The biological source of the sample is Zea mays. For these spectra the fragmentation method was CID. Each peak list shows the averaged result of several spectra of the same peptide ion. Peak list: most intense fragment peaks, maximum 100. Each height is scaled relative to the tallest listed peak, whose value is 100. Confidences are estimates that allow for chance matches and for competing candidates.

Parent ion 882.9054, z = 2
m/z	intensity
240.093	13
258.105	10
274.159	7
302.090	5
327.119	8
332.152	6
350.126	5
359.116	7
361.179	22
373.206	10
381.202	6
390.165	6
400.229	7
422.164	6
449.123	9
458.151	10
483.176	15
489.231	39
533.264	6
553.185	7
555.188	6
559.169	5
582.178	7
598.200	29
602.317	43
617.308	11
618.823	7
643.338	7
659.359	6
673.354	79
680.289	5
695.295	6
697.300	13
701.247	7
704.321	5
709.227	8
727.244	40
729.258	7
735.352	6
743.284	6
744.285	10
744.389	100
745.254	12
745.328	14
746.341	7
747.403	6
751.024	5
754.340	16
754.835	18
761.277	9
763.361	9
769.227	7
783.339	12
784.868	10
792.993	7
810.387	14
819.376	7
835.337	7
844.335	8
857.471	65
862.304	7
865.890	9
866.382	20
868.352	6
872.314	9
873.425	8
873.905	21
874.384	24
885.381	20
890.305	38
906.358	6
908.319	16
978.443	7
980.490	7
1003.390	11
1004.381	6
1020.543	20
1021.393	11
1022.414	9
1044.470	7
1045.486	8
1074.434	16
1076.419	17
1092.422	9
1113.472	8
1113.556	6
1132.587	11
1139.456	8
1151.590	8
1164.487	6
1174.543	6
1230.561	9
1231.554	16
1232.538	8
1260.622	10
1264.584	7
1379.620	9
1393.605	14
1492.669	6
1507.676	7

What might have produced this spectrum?
EQQDDEYLAALQADR (very high)

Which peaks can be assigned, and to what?
361.179 [y3]; 489.231 [y4]; 602.317 [y5]; 673.354 [y6]; 744.389 [y7]; 857.471 [y8]; 1020.543 [y9]; 1264.584 [y11]; 1379.620 [y12]; 1507.676 [y13]; 754.340 [y13++]; 258.105 [b2]; 745.254 [b6]; 908.319 [b7]; 1021.393 [b8]; 1092.422 [b9]; 745.328 [y13-H2O++]; 240.093 [b2-H2O]; 483.176 [b4-H2O]; 598.200 [b5-H2O]; 727.244 [b6-H2O]; 890.305 [b7-H2O]; 1003.390 [b8-H2O]; 1004.381 [b8-NH3]; 1074.434 [b9-H2O]; 874.384 [prec-NH3++]; 359.116 [internal QDD]; 754.835 [y13++ 13C]

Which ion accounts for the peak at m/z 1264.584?
Ion: y11. m/z: 1264.584. Corresponds to the last 11 residues (DEYLAALQADR), charge 1+.